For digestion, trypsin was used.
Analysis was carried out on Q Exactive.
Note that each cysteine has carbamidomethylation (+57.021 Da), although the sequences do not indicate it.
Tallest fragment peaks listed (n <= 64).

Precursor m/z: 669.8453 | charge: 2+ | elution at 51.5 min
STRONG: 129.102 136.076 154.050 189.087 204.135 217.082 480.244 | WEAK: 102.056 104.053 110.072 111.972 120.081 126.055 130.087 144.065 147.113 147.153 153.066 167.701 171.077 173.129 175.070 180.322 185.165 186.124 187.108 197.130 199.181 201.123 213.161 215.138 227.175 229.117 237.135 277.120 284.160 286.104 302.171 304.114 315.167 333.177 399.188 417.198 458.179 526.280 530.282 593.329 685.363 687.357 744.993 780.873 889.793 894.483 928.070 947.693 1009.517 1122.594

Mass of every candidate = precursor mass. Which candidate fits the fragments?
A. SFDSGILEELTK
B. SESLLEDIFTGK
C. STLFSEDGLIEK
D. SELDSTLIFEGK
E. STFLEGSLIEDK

D: SELDSTLIFEGK.

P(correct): 99%
Fragment assignments: a2 189.09 | b2 217.08 | y4 480.24 | y2 204.14 | y1-H2O 129.10 | immonium F 120.08 | y3-H2O 315.17 | y3 333.18 | int. LD-CO 201.12 | int. LDST 417.20 | int. DST-H2O 286.10 | int. LD 229.12 | y9 1009.52 | y10 1122.59 | y8 894.48 | y2-H2O 186.12 | int. DST 304.11 | y5 593.33 | y1-NH3 130.09 | y1 147.11 | immonium E 102.06 | int. LI-CO 199.18 | a3 302.17 | int. TL 215.14 | int. LI 227.18 | int. FE 277.12 | y2-NH3 187.11 | int. TL-H2O 197.13